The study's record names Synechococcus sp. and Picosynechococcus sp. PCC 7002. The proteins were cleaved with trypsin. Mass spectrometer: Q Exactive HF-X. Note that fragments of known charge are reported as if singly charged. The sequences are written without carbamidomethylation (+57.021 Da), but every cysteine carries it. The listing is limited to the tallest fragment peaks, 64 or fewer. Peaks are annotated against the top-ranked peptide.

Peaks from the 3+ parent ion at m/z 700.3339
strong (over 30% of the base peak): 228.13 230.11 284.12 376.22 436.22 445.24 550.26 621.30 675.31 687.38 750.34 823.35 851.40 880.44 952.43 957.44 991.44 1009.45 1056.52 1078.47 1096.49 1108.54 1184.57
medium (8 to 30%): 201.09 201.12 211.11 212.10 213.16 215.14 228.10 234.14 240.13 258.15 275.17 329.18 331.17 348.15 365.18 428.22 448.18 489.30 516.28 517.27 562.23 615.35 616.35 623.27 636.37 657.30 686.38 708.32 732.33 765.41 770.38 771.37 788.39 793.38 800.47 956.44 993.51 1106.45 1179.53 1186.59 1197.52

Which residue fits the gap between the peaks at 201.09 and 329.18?
The gap is 128.09, which matches lysine (K), residue mass 128.09.

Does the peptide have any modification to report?
None.

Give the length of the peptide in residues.
It has 18 residues.

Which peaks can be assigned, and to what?
- 201.09: b2
- 258.15: y2-17
- 275.17: y2
- 284.12: int DPA
- 329.18: b3
- 376.22: y3
- 489.30: y4
- 636.37: y5
- 708.32: b6
- 765.41: y6
- 823.35: b7
- 880.44: y7
- 991.44: b9
- 1078.47: a10
- 1106.45: b10
- 1108.54: y9

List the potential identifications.
AEKSEYDPADLDEFLTQK (confidence 99%)

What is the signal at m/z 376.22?
The signal at m/z 376.22 is annotated y3: the last 3 residues (TQK), charge 1+.

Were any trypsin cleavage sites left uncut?
missed=1; after K3.